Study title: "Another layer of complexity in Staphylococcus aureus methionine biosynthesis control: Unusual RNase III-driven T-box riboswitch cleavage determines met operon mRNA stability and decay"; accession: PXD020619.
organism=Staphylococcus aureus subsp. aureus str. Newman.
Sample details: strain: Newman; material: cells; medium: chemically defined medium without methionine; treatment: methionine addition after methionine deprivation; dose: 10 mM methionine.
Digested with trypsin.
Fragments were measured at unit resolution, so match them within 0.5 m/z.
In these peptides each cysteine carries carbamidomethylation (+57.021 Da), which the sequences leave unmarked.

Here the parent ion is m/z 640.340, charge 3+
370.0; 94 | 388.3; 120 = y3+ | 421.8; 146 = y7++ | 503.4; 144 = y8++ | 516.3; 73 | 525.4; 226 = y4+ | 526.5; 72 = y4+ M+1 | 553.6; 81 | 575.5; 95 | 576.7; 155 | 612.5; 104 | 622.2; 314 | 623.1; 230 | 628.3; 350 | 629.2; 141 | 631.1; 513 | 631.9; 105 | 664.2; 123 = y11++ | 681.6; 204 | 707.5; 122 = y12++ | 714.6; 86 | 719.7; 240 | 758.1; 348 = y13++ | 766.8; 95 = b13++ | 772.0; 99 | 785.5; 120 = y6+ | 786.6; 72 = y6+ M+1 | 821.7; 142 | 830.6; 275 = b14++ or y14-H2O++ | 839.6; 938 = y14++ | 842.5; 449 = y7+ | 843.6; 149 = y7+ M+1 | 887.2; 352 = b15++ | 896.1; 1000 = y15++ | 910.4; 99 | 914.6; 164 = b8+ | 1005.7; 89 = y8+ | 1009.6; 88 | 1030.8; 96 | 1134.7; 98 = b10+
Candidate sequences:
- KLYTSYGTYGFLHQIK (firm, 99%)
PTMs: none | From protein: Signal transduction protein TRAP (traP, Q7A2Q4) | Position in protein: 3-18 | Organism: Staphylococcus aureus | Neutral mass: 1917.998 Da | Stretches of unproven order: Y6-T8, F11-L12, Q14-I15